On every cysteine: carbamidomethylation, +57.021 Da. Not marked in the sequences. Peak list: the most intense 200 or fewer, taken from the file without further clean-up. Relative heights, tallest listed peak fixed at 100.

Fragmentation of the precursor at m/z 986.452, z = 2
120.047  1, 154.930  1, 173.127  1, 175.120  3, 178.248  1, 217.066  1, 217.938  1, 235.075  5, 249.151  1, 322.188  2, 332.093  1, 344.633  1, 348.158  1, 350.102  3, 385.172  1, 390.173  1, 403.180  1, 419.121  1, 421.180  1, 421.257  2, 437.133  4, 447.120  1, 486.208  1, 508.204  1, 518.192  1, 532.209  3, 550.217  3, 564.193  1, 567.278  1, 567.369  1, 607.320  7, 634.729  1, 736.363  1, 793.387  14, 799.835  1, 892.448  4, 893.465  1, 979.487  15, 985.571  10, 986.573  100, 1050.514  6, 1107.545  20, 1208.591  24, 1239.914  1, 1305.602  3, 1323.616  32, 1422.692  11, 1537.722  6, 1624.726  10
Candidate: LSM[Oxidation]SDVDTGASVGEGEVFR [99%]
PTMs: oxidation on M3 | Explained intensity: 59% | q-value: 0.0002 | Measured neutral mass: 1970.889 Da
Fragment annotation: 175.120 y1 | 322.188 y2 | 421.257 y3 | 607.320 y5 | 736.363 y6 | 793.387 y7 | 892.448 y8 | 979.487 y9 | 1050.514 y10 | 1107.545 y11 | 1208.591 y12 | 1323.616 y13 | 1422.692 y14 | 1537.722 y15 | 1624.726 y16 | 348.158 b3 | 550.217 b5 | 1305.602 y13-H2O | 532.209 b5-H2O | 173.127 a2 | 217.066 int. SM[Oxidation]-H2O | 235.075 int. SM[Oxidation] | 332.093 int. M[Oxidation]SD-H2O | 350.102 int. M[Oxidation]SD | 437.133 int. SM[Oxidation]SD

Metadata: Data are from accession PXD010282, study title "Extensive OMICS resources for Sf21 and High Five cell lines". The study's record names Spodoptera frugiperda and Trichoplusia ni. Experimental condition: strain: High Five; material: cells; extract: tryptic peptides, high pH reversed-phase prefractionated; method: MaxQuant Andromeda peak list, HCD FTMS. Protease used: trypsin. These are deconvoluted peaks, so an ion of higher charge, the precursor included, can appear at its 1+ m/z.